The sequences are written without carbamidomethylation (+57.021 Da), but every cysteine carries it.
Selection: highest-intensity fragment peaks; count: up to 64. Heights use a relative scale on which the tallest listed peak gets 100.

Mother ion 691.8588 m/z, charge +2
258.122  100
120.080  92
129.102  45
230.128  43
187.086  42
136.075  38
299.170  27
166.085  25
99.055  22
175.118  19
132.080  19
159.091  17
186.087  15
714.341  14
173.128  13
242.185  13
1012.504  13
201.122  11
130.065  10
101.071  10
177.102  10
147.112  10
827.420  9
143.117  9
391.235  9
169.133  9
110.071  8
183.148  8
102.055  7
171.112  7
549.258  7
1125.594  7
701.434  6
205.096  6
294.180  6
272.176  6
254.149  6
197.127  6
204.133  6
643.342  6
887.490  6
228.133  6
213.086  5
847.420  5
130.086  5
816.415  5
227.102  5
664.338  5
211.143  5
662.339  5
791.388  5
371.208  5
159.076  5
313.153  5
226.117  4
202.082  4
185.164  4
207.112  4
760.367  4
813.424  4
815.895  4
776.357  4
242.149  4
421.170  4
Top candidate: AWIGQLKSEGFF
Reliability: very strong
Calculated monoisotopic mass: 1381.7030 Da
Precursor error: +0.0 ppm
Share of listed intensity explained: 44%
Cleavages seen: 6 of 11
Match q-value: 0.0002
Protein match: Flavodoxin-like domain-containing protein (PTTT1_LOCUS35102, A0A8J9X989)
Order not shown by the fragments: A1-W2, G4-Q5, K7-G10
Assignments:
258.122  100 "b2"
120.080  92 "F immonium"
129.102  45 "none"
230.128  43 "a2"
187.086  42 "none"
136.075  38 "none"
299.170  27 "internal-IGQ"
166.085  25 "y1"
99.055  22 "none"
175.118  19 "none"
132.080  19 "none"
159.091  17 "W immonium"
186.087  15 "none"
714.341  14 "y6"
173.128  13 "none"
242.185  13 "none"
1012.504  13 "y9"
201.122  11 "none"
130.065  10 "none"
101.071  10 "Q immonium"
177.102  10 "none"
147.112  10 "none"
827.420  9 "y7"
143.117  9 "none"
391.235  9 "none"
169.133  9 "none"
110.071  8 "none"
183.148  8 "none"
102.055  7 "E immonium"
171.112  7 "none"
549.258  7 "none"
1125.594  7 "y10"
701.434  6 "none"
205.096  6 "none"
294.180  6 "none"
272.176  6 "none"
254.149  6 "none"
197.127  6 "none"
204.133  6 "none"
643.342  6 "none"
887.490  6 "none"
228.133  6 "none"
213.086  5 "none"
847.420  5 "none"
130.086  5 "none"
816.415  5 "none"
227.102  5 "none"
664.338  5 "none"
211.143  5 "none"
662.339  5 "none"
791.388  5 "none"
371.208  5 "b3"
159.076  5 "none"
313.153  5 "y2"
226.117  4 "none"
202.082  4 "none"
185.164  4 "none"
207.112  4 "none"
760.367  4 "none"
813.424  4 "none"
815.895  4 "none"
776.357  4 "none"
242.149  4 "none"
421.170  4 "internal-SEGF"

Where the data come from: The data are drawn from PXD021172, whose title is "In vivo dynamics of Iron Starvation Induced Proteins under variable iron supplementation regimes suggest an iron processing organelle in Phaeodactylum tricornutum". Organism of origin: Phaeodactylum tricornutum. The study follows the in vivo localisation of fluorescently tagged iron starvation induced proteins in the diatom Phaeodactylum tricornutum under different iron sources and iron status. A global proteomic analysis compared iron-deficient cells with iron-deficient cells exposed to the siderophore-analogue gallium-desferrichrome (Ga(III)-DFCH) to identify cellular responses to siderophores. Sample details: material: cells. enzyme=trypsin. The measurements were made on Q Exactive Plus.